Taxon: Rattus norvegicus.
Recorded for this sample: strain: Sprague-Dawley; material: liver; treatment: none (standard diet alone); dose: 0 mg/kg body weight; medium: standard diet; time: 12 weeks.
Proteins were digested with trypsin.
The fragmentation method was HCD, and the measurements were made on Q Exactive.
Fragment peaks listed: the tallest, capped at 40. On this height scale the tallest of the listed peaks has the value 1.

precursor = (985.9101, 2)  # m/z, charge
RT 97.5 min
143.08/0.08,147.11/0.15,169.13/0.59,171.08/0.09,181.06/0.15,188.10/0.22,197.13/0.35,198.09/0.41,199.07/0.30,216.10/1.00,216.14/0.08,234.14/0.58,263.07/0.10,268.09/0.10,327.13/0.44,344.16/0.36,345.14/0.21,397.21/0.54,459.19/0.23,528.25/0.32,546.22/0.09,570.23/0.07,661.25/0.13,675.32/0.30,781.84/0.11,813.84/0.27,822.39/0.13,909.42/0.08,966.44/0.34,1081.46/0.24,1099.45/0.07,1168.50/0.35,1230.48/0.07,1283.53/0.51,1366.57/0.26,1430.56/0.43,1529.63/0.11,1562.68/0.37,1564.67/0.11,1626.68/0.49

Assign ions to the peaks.
147.11 → y1 +K
234.14 → y2 +S
397.21 → y3 +Y
528.25 → y4 +M
675.32 → y5 +F
822.39 → y6 +F
909.42 → y7 +S
966.44 → y8 +G
1081.46 → y9 +D
1168.50 → y10 +S
1283.53 → y11 +D
1430.56 → y12 +M[Oxidation]
1529.63 → y13 +V
1626.68 → y14 +P
813.84 → y14^2
216.10 → b2 +NT
345.14 → b3 +E
216.14 → y2-18
1366.57 → y12-64
1562.68 → y14-64
781.84 → y14-64^2
198.09 → b2-18
199.07 → b2-17
327.13 → b3-18
188.10 → a2
169.13 → int. PV-28
197.13 → int. PV
263.07 → int. M[Oxidation]D
344.16 → int. PVM[Oxidation]
459.19 → int. PVM[Oxidation]D
546.22 → int. PVM[Oxidation]DS
661.25 → int. PVM[Oxidation]DSD

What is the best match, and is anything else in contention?
NTEPVM[Oxidation]DSDGSFFMYSK (99%)

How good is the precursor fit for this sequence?
-0.9 ppm, based on a calculated m/z of 985.9110.

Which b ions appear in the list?
b2 and b3.